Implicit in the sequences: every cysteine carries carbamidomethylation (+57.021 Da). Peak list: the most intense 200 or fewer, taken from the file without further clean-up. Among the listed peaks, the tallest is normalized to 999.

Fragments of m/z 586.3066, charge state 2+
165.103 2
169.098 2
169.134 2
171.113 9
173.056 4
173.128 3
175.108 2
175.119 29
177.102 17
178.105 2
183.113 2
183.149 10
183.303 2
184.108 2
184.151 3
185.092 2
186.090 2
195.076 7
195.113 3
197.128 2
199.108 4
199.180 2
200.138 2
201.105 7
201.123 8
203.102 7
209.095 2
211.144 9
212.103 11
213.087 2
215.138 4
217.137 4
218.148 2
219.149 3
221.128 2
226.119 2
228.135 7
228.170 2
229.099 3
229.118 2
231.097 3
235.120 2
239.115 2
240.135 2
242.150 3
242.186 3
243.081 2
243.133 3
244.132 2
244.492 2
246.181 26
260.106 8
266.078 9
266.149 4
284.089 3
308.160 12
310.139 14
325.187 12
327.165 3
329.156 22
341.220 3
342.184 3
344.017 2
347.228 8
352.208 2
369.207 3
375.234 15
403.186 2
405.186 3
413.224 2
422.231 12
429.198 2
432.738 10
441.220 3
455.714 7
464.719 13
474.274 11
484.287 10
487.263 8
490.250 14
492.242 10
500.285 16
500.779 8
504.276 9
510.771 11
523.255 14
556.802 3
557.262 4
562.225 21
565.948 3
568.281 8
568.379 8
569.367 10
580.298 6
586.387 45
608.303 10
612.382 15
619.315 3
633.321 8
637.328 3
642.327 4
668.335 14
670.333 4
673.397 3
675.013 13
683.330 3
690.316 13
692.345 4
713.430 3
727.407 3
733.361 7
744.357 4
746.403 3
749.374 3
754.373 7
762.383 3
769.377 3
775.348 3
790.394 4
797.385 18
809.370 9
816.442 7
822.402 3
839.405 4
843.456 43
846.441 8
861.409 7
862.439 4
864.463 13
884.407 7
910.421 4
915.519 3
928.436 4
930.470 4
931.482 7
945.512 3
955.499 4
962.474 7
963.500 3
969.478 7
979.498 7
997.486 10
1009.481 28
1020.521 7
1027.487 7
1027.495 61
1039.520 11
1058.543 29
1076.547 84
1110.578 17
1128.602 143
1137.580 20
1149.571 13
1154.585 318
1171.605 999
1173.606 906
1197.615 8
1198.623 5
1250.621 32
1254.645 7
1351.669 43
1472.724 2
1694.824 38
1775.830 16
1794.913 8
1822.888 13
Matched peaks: none
Match: no reliable match
Precursor neutral mass: 1170.599 Da

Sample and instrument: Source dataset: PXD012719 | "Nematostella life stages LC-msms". Taxonomy: Nematostella vectensis. Digest: trypsin. Data were collected on Q Exactive. Note that fragments of known charge are reported as if singly charged.